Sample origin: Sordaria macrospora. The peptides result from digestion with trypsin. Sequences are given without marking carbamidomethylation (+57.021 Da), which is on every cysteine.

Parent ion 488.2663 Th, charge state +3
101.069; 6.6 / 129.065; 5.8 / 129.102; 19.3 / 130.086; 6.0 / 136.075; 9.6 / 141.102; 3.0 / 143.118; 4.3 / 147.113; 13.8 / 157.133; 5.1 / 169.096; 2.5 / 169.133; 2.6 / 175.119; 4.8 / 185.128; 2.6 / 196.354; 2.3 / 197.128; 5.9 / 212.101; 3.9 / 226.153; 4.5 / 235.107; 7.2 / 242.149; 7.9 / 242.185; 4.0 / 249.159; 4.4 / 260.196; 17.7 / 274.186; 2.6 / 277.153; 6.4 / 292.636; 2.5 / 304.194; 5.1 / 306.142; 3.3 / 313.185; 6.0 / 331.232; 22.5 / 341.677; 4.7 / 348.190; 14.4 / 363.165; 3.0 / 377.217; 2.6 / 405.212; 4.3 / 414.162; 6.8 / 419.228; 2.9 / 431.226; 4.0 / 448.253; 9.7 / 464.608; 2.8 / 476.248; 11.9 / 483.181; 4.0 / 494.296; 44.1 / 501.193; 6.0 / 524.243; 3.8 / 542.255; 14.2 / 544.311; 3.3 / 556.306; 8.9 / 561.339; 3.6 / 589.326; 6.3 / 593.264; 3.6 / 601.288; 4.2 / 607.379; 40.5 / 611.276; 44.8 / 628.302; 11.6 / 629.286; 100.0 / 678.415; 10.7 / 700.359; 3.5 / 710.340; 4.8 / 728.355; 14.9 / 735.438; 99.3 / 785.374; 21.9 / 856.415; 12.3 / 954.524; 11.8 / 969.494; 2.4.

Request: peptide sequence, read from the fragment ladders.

The precursor at m/z 488.2663, charge 3+, has a neutral mass of 1461.777 Da.

y series read C-terminus first; origin at water plus a proton (19.018):
y1 147.113: +128.095 = K
y2 260.196: +113.083 = L/I
y3 331.232: +71.036 = A
y4 494.296: +163.064 = Y
y5 607.379: +113.083 = L/I
y6 678.415: +71.036 = A
y7 735.438: +57.023 = G
How far from the last y ion to MH+? 727.35 = residues left unassigned

b ladder, read from the N-terminal end, beginning with a proton (1.007):
b2 226.153: +225.146 = a gap that may be K + P (this step gives no order)
b? 542.255: +316.102 = residues left unassigned
b? 629.286: +87.031 = S
b? 728.355: +99.069 = V
b? 785.374: +57.019 = G
b? 856.415: +71.041 = A
b? 969.494: +113.079 = L/I

Partial sequence: [gap 225.146][gap 316.102]SVGALYALK. L is written for L/I.

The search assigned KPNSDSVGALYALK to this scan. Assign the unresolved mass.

KP accounts for the 225.146 gap (calc. 225.148).
NSD accounts for the 316.102 gap (calc. 316.102).
Whole peptide: calculated 1461.783 Da, measured 1461.777.

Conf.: 0.99
Fragment annotation: 147.11 = y1; 260.20 = y2; 331.23 = y3; 494.30 = y4; 607.38 = y5; 304.19 = y5++; 678.42 = y6; 735.44 = y7; 226.15 = b2; 542.26 = b5; 629.29 = b6; 728.36 = b7; 785.37 = b8; 856.42 = b9; 969.49 = b10; 129.10 = y1-H2O; 130.09 = y1-NH3; 242.19 = y2-H2O; 524.24 = b5-H2O; 611.28 = b6-H2O; 306.14 = b6-H2O++; 710.34 = b7-H2O; 476.25 = b10-H2O++; 601.29 = a6; 700.36 = a7; 101.07 = internal GA-CO; 129.07 = internal GA; 157.13 = internal AL-CO; 185.13 = internal AL; 212.10 = internal PN; 235.11 = internal YA; 242.15 = internal GAL; 249.16 = internal LY-CO; 277.15 = internal LY; 348.19 = internal ALY; 405.21 = internal GALY; 414.16 = internal PNSD; 419.23 = internal ALYA; 501.19 = internal PNSDS; 136.08 = imm Y